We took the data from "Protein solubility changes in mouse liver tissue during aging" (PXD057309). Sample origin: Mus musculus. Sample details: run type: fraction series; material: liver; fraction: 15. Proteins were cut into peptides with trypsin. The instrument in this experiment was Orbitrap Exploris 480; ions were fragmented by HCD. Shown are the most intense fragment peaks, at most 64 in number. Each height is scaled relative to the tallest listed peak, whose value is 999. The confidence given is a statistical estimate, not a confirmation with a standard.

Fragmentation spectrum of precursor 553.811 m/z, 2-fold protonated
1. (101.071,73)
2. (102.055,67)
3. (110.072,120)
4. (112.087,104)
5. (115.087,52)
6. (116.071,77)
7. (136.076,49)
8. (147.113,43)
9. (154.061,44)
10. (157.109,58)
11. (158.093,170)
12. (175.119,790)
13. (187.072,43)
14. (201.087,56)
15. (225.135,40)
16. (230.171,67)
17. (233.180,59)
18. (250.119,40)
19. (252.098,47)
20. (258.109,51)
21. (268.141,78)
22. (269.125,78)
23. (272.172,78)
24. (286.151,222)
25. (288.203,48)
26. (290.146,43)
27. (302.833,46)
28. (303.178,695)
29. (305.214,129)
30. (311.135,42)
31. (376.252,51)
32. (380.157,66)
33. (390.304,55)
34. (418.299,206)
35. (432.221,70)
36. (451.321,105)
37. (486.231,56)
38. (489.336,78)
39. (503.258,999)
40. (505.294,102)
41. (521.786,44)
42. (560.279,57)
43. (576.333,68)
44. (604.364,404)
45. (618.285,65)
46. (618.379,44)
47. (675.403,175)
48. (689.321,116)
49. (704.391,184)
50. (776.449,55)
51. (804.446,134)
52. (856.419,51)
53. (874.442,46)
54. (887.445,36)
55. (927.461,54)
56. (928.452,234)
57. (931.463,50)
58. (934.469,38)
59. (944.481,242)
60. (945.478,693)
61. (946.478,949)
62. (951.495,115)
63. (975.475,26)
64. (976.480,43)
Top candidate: [TMTpro]-ALDAEQR, 60%; [TMTpro]-ALDEAQR, 10%; none of these, 30%
Two adjacent residues could be the other way round.
Precursor neutral mass: 1105.607 Da
Peak labels (top candidate): 175.12 -> y1; 303.18 -> y2; 432.22 -> y3; 503.26 -> y4; 618.29 -> y5; 376.25 -> b1; 489.34 -> b2; 604.36 -> b3; 675.40 -> b4; 804.45 -> b5; 157.11 -> y1-H2O; 158.09 -> y1-NH3; 286.15 -> y2-NH3; 486.23 -> y4-NH3; 776.45 -> a5; 187.07 -> internal DA; 201.09 -> internal AE; 258.11 -> internal EQ; 101.07 -> imm(Q); 102.06 -> imm(E); 112.09 -> imm(R-NH3); 305.21 -> intact tag